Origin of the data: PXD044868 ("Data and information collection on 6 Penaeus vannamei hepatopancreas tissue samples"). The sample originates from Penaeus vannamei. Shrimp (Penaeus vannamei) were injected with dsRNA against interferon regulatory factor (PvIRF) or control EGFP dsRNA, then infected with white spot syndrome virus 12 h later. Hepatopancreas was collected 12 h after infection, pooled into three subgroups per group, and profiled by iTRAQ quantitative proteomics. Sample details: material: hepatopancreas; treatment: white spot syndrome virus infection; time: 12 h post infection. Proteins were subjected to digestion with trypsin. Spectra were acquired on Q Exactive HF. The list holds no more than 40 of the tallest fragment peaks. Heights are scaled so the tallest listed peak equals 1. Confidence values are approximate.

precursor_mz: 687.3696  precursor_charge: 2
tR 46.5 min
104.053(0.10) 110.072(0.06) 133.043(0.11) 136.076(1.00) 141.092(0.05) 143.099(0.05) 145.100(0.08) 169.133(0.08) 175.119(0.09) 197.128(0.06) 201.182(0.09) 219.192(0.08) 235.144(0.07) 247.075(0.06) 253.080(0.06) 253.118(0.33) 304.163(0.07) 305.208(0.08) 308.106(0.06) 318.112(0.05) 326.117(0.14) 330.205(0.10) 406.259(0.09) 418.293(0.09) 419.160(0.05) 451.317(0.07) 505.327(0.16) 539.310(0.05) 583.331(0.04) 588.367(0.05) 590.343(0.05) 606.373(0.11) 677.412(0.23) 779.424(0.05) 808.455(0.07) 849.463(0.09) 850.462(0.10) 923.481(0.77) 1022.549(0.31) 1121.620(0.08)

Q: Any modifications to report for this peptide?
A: Yes, specifically an iTRAQ 8-plex tag on the N-terminus.

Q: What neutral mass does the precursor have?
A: Taking the proton mass 1.00728 off the m/z and then multiplying by 2 gives 1372.725 Da.

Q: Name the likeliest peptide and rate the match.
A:
1. (itraq8)-TVTAMDVVYA (prob. 99%)

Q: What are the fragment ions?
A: 104.053 M immonium, 136.076 Y immonium, 247.075 int(MD), 253.118 y(2), 318.112 int(AMD), 406.259 b(1), 419.160 int(TAMD), 505.327 b(2), 588.367 b(3)-H2O, 606.373 b(3), 677.412 b(4), 808.455 b(5), 923.481 b(6), 1022.549 b(7), 1121.620 b(8)

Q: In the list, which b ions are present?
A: b1, b2, b3, b4, b5, b6, b7 and b8.